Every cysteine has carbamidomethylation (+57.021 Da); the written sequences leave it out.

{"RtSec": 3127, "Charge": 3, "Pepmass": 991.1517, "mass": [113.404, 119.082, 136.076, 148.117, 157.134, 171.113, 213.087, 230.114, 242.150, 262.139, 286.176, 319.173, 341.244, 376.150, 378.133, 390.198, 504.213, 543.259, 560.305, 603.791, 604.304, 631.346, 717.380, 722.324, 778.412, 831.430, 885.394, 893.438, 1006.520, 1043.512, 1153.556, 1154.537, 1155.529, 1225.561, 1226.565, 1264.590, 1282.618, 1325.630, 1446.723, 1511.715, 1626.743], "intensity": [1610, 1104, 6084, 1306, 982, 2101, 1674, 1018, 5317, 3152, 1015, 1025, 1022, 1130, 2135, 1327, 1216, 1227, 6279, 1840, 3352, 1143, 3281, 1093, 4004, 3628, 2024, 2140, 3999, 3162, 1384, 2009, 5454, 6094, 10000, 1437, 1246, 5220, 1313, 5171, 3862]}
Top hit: LLTM[+15.9949]EINPDYAAITQQM[+15.9949]LDFAGLQDK 90%
PTMs: oxidation on M4 and oxidation on M17
Molecular formula: C130H207N31O44S2
Backbone bonds with an ion: 12 of 25
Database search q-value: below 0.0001
Observed mass: 2970.433 Da
Residues whose order the peaks leave open: L1-E5, P8-D9, Y10-Q16, G22-L23, D25-K26
Peak identities: y(2)+ 262.139, y(3)+ 390.198, y(5)+ 560.305, y(6)+ 631.346, y(7)+ 778.412, y(8)+ 893.438, y(9)+ 1006.520, y(10)+ 1153.556, b(5)+ 604.304, b(6)+ 717.380, b(7)+ 831.430, b(9)+ 1043.512, y(11)-NH3+ 1264.590, y(13)-CH4SO+ 1446.723, int AGL 242.150, int AIT 286.176, int PDY 376.150, int TM[+15.9949]E 378.133, int M[+15.9949]EIN 504.213, immonium Y 136.076

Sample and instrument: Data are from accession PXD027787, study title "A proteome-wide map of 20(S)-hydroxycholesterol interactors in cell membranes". Material from Mus musculus was analysed. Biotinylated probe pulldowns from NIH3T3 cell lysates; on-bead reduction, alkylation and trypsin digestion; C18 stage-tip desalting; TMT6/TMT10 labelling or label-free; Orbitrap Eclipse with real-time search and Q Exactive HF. Digestion: trypsin. Fragmentation | HCD.